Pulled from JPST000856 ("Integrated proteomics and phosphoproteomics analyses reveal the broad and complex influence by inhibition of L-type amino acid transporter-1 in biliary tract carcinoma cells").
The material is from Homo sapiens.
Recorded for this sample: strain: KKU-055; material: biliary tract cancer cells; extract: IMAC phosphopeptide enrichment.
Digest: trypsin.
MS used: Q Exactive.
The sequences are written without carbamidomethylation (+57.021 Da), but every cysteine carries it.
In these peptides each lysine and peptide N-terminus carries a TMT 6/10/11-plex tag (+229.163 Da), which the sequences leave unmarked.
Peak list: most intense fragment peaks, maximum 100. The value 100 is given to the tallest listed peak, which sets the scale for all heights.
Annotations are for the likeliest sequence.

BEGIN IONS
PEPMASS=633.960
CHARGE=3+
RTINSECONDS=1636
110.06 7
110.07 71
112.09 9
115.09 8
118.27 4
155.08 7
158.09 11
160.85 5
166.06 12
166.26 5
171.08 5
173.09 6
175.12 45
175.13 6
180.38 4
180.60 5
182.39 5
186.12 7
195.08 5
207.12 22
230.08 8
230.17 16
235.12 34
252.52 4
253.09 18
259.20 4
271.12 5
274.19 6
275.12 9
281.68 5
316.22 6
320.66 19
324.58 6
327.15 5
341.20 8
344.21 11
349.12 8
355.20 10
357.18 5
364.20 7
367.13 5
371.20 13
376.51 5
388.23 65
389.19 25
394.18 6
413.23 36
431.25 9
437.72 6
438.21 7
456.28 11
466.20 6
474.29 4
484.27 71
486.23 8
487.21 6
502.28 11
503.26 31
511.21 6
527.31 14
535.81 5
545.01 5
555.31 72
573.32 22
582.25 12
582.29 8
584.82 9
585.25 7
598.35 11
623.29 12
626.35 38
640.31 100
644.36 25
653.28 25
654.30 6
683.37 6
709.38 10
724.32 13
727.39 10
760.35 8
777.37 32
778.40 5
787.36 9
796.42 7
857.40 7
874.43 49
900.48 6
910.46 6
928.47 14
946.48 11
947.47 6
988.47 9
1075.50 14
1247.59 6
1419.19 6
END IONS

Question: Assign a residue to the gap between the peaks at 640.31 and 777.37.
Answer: The gap equals 137.06 and corresponds to histidine (H), which has a residue mass of 137.06.

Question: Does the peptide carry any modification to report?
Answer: Yes, it has phosphorylation on S3.

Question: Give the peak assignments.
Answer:
- 110.07: Imm-H
- 112.09: Imm-R-NH3
- 155.08: AT-H2O internal
- 158.09: y_1-NH3
- 173.09: AT internal
- 175.12: y_1
- 207.12: PH-CO internal
- 230.08: DN internal
- 230.17: whole tag
- 235.12: PH internal
- 253.09: HD internal
- 259.20: a_1
- 274.19: y_2
- 275.12: HH internal
- 316.22: a_2
- 320.66: y_5++
- 344.21: b_2
- 367.13: HDN internal
- 371.20: y_3-NH3
- 388.23: y_3
- 389.19: y_6++
- 413.23: b_3-H3PO4
- 437.72: y_7++
- 466.20: HDNV internal
- 484.27: b_4-H3PO4
- 486.23: y_4-NH3
- 487.21: PHHD internal
- 503.26: y_4
- 511.21: b_3
- 555.31: b_5-H3PO4
- 582.25: b_4
- 623.29: y_5-NH3
- 626.35: b_6-H3PO4
- 640.31: y_5
- 653.28: b_5
- 724.32: b_6
- 727.39: b_7-H3PO4
- 760.35: y_6-NH3
- 777.37: y_6
- 857.40: y_7-NH3
- 874.43: y_7
- 928.47: b_9-H3PO4
- 988.47: y_8
- 1075.50: y_9
- 1247.59: y_11

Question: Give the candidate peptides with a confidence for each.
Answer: GGS(ph)AAATSNPHHDNVR (99%)

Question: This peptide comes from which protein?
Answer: Mitochondrial fission factor (MFF, Q9GZY8), residues 256 to 271.